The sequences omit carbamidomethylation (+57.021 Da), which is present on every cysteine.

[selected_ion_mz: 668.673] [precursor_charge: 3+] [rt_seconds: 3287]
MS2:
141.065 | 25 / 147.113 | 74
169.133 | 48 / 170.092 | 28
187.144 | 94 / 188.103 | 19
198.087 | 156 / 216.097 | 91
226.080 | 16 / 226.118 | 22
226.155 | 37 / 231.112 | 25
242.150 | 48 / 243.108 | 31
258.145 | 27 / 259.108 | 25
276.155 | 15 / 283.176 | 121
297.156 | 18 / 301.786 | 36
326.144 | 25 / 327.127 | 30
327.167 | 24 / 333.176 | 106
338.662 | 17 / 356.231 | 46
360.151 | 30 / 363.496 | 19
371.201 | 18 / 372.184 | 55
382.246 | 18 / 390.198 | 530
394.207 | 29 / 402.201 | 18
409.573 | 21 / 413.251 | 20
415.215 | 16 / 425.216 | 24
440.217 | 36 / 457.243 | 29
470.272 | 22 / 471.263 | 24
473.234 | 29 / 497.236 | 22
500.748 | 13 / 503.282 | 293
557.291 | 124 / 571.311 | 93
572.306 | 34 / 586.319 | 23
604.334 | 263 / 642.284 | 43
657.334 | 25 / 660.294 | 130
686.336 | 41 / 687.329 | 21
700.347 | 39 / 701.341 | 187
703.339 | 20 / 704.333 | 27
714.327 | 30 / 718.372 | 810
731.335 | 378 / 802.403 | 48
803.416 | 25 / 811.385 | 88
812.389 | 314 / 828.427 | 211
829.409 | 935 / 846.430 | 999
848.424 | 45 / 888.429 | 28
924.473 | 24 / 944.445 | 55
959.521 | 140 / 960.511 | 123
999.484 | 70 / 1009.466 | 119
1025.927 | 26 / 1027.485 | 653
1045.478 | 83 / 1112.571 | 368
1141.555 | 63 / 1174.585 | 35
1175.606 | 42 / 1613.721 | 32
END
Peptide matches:
#1 (-17.03)-QFTDKGAVGGTIQNTLGGEK [firm, 99%]
Modifications: cyclisation to pyroglutamate on the N-terminus; Calculated monoisotopic mass: 2002.9960 Da; Bonds covered: 14 of 19; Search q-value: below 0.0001; Protein match: Uncharacterized protein (SMACR_04724, A0A8S8ZL00); Taxon: Sordaria macrospora; Order not fixed by the main ion series: Q1-F2, D4-G6, V8-G10
Assigned peaks: y1+ = 147.113 | internal-NT-CO = 188.103 | internal-NT-H2O = 198.087 | internal-NT = 216.097 | a2+ = 231.112 | internal-IQ = 242.150 | internal-QN = 243.108 | y2-H2O+ = 258.145 | b2+ = 259.108 | y2+ = 276.155 | y3+ = 333.176 | internal-KGAV = 356.231 | b3+ = 360.151 | y4-H2O+ = 372.184 | y4+ = 390.198 | internal-TIQN = 457.243 | y5+ = 503.282 | y6-H2O+ = 586.319 | y6+ = 604.334 | b6-H2O+ = 642.284 | b6+ = 660.294 | y7-NH3+ = 701.341 | a7+ = 703.339 | y7+ = 718.372 | b7+ = 731.335 | b8-H2O+ = 812.389 | y8-H2O+ = 828.427 | y8-NH3+ = 829.409 | y8+ = 846.430 | b10+ = 944.445 | y9+ = 959.521 | b11-H2O+ = 1027.485 | b12-NH3+ = 1141.555

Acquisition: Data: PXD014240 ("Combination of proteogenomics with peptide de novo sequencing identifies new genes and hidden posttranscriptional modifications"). organism=Sordaria macrospora. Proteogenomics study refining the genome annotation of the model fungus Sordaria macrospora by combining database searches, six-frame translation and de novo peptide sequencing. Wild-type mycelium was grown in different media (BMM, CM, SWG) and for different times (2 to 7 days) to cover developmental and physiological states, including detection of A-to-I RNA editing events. Experimental condition: strain: R19027 (wild type); genotype: wild type; genome: PRJNA391581; material: mycelium; time: 7 days; medium: BMM liquid medium; method: trypsin digestion, pH 8. The proteins were cleaved with trypsin.